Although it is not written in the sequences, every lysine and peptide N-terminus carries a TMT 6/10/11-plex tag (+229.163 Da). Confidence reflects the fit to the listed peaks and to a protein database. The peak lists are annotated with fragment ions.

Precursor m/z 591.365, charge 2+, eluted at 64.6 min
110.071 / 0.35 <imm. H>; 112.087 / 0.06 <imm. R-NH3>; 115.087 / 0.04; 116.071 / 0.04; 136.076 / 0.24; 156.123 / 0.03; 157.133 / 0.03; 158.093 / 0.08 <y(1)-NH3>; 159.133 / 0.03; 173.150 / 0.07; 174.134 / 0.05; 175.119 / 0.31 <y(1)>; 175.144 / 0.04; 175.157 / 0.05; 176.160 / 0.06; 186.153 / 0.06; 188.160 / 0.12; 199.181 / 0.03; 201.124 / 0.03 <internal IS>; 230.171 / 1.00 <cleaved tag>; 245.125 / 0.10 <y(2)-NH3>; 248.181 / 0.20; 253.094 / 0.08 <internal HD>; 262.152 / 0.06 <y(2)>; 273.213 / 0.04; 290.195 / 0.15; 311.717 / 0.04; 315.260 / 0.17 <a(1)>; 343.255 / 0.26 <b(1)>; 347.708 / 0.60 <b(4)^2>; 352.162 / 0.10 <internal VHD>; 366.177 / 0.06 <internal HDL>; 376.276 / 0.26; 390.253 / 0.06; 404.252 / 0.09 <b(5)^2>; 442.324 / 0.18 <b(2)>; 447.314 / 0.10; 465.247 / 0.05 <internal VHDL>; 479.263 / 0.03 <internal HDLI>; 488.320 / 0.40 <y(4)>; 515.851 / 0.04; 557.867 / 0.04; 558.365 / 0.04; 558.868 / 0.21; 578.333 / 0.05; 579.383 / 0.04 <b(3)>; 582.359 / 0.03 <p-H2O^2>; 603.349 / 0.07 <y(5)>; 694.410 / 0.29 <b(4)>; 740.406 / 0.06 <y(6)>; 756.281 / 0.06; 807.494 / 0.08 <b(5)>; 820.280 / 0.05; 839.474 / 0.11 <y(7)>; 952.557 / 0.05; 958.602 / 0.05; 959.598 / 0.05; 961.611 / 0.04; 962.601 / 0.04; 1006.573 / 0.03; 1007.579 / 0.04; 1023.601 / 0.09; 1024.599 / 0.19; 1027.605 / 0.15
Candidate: IVHDLISR (0.99)
Modified residues: only the fixed ones; Molecular formula: C50[13C]4H93N14[15N]O14; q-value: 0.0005; Measured neutral mass: 1180.715 Da

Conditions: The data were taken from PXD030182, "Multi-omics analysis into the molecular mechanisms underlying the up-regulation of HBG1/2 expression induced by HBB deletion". Sample origin: Homo sapiens. Experimental condition: strain: HUDEP2; material: cells; mixed conditions: wild type and HBB knockout. Proteolysis was carried out with trypsin. Instrument: LTQ Orbitrap, HCD.